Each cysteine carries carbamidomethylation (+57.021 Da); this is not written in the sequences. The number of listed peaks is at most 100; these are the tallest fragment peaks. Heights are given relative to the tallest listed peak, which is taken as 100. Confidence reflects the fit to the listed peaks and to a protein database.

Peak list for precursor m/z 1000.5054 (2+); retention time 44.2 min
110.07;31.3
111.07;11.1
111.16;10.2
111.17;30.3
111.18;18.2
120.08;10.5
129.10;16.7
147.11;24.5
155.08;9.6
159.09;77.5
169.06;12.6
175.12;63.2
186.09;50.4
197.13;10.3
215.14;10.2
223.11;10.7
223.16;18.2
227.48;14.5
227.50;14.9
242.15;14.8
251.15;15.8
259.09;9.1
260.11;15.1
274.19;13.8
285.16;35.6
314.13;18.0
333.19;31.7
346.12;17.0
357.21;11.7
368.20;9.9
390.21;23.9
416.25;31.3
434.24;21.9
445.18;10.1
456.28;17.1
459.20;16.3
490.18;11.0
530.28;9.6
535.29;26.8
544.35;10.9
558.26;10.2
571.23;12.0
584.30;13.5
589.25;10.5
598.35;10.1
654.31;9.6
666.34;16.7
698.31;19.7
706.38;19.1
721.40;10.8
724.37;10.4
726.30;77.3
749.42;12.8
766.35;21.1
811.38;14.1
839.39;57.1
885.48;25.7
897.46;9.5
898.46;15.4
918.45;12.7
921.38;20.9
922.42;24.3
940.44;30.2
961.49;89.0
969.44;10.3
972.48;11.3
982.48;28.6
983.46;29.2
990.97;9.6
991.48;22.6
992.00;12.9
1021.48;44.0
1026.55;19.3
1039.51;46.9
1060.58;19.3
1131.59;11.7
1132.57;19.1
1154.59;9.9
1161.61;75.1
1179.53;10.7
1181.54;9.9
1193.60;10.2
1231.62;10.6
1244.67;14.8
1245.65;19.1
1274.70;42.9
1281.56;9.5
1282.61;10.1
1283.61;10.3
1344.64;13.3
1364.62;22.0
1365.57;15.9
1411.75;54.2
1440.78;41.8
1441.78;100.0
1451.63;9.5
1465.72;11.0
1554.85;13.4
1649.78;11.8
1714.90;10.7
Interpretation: SGEESVHITVPDTITTWK
Assignment confidence: 99%
Other contenders: nothing close
PTMs: none
Precursor error: +3.2 ppm
Bonds covered: 11 of 17
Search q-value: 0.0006
Species: Bos taurus
Measured neutral mass: 1998.996 Da
Order not shown by the fragments: S1-S5, P11-D12, T13-I14
What each peak is: y8+ = 961.49, imm(W) = 159.09, b7+ = 726.30, y10+ = 1161.61, b8+ = 839.39, y12+ = 1411.75, b10+ = 1039.51, b10-H2O+ = 1021.48, y11+ = 1274.70, y2+ = 333.19, imm(H) = 110.07, b9+ = 940.44, y4+ = 535.29, y1+ = 147.11, b9-H2O+ = 922.42, precursor-H2O++ = 991.48, y3+ = 434.24, a7+ = 698.31, y9+ = 1060.58, y12++ = 706.38, PDT internal = 314.13, y1-H2O+ = 129.10, HI internal = 251.15, precursor-NH3++ = 992.00, y6+ = 749.42, b17-H2O++ = 918.45, b6-H2O+ = 571.23, b16-H2O+ = 1649.78, b14+ = 1465.72, b5+ = 490.18, b6+ = 589.25, VP internal = 197.13, IT internal = 215.14, EE internal = 259.09

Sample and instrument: The sample was sourced from Bos taurus. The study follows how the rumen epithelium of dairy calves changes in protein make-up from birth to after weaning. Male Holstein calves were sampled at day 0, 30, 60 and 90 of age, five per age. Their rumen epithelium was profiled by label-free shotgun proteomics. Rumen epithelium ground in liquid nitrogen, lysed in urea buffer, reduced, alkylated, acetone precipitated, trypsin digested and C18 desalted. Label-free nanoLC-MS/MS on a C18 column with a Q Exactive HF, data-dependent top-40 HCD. Experimental condition: strain: Holstein; material: rumen epithelium. The peptides come from proteins digested with trypsin. Acquired on Q Exactive HF with HCD.